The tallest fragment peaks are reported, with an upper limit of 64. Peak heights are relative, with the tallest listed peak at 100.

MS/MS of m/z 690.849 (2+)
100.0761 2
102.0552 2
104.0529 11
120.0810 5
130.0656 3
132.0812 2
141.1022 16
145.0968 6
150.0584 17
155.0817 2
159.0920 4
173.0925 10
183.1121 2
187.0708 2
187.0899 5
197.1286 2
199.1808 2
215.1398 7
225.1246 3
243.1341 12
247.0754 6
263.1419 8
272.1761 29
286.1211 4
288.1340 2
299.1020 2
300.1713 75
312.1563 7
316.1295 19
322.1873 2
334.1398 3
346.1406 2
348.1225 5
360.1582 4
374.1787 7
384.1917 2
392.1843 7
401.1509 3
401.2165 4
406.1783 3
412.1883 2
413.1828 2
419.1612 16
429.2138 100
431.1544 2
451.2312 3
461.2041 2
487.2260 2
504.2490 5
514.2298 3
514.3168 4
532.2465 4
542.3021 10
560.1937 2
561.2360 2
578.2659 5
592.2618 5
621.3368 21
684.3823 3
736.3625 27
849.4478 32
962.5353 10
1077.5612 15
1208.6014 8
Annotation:
mz,ion
322.1873,y2
451.2312,y3
621.3368,y5
736.3625,y6
849.4478,y7
962.5353,y8
1077.5612,y9
1208.6014,y10
173.0925,b2
419.1612,b4
532.2465,b5
155.0817,b2-18
286.1211,b3-18
401.1509,b4-18
514.2298,b5-18
145.0968,a2
504.2490,a5
348.1225,int(TMD)
360.1582,int(MDI)
461.2041,int(TMDI)
102.0552,Imm-E
104.0529,Imm-M
120.0810,Imm-F
Possible peptides:
- ATMDIIDGIERF (99%)
Modified residues: none; Theoretical neutral mass: 1379.6755 Da; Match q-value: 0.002; Protein: Dihydroorotate dehydrogenase (pyrD, A0A1M6BSI0); Residues: 276-287; Specificity: one end was not made by the enzyme; Order taken from the database: A1-T2, G8-I9, R11-F12

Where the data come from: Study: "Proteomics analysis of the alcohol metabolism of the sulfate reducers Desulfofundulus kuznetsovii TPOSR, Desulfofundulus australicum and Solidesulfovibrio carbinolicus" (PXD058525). Sample conditions: organism: Desulfofundulus kuznetsovii; strain: TPOSR; material: cells; genotype: wild type; treatment: electron donor: lactate (control); dose: 20 mM; time: mid-exponential phase; setting: 55 °C. The proteins underwent trypsin digestion. Which instrument and fragmentation? Orbitrap Exploris 480 and HCD.